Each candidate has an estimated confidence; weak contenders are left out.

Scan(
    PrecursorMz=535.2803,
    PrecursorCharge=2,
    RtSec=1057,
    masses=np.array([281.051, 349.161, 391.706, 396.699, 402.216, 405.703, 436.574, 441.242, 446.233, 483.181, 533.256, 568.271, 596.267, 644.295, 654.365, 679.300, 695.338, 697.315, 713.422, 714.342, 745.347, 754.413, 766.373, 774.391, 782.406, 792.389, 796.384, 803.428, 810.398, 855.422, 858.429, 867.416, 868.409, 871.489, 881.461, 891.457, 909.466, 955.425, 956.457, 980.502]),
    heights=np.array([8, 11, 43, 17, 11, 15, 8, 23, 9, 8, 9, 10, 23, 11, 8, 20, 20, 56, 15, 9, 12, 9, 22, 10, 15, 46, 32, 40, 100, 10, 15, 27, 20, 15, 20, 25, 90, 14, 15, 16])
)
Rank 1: LTEDHTLVAA [near certain, 99%]
Modifications: none | Error: +0.8 ppm | Matched intensity: 53% | Source protein: Protein phosphatase/cyclic nucleotide-binding domain protein (MXAN_4398, Q1D452) | Protein positions: 145-154 | Observed mass: 1068.546 Da | Cleavage: one end was not made by the enzyme
Assignments:
349.161 b6(2+)
396.699 b7-H2O(2+)
405.703 b7(2+)
446.233 b8-H2O(2+)
483.181 internal TEDH
568.271 a5
596.267 b5
679.300 b6-H2O
697.315 b6
782.406 a7
792.389 b7-H2O
810.398 b7
855.422 y8
891.457 b8-H2O
909.466 b8
980.502 b9

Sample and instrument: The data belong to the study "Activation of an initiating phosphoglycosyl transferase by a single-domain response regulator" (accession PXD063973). Derived from Myxococcus xanthus DK 1622. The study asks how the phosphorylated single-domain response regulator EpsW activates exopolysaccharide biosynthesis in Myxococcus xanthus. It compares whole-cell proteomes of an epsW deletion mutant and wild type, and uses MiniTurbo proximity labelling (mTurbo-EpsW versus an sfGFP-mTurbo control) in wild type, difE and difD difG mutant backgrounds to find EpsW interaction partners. Sample conditions: strain: DK1622 background; material: cells. Digestion protease: trypsin. Fragmentation: HCD; instrument: Orbitrap Exploris 480.